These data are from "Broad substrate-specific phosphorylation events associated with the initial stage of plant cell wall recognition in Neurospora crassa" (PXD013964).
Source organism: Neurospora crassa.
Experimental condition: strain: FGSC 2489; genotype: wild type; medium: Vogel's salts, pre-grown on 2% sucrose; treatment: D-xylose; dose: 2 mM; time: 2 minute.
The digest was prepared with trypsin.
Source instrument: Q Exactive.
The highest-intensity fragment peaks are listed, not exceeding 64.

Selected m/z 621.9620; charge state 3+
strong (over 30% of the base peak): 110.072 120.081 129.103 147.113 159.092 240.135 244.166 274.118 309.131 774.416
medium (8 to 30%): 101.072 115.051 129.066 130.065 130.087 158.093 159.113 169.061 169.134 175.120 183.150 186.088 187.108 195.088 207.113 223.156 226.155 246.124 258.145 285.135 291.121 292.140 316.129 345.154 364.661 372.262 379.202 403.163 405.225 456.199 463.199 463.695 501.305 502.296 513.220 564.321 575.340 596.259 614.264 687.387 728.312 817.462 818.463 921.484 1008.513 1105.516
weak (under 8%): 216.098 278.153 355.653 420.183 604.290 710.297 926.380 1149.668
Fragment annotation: 120.081 [Imm-F] | 129.103 [y1-H2O] | 110.072 [Imm-H] | 244.166 [y2] | 774.416 [y6] | 240.135 [internal EK-H2O] | 159.092 [Imm-W] | 147.113 [y1] | 309.131 [b3] | 274.118 [internal SW] | 372.262 [y3] | 921.484 [y7] | 246.124 [internal SW-CO] | 101.072 [Imm-Q] | 728.312 [b7] | 501.305 [y4] | 403.163 [internal SWE] | 226.155 [y2-H2O] | 291.121 [b3-H2O] | 687.387 [y5] | 130.087 [y1-NH3] | 195.088 [internal GH] | 316.129 [internal WE] | 614.264 [b6] | 456.199 [b4] | 463.695 [b9-NH3++] | 596.259 [b6-H2O] | 364.661 [b7++] | 379.202 [y6-NH3++] | 1008.513 [y8] | 258.145 [internal EK] | 463.199 [b9-H2O++] | 513.220 [b5] | 285.135 [internal HF] | 710.297 [b7-H2O] | 926.380 [b9-NH3] | 216.098 [internal TN] | 355.653 [b7-H2O++]
Shortlist:
- NGHFGTNQSFSWEKPK (0.99)
Modified residues: none
Molecular formula: C84H118N24O25
Monoisotopic mass: 1862.8700 Da
Matched intensity: 75%
Bonds covered: 13 of 15
Protein: S-adenosylmethionine synthase (eth-1, P48466)
Location: 376-391
Species: Neurospora crassa
Observed mass: 1862.864 Da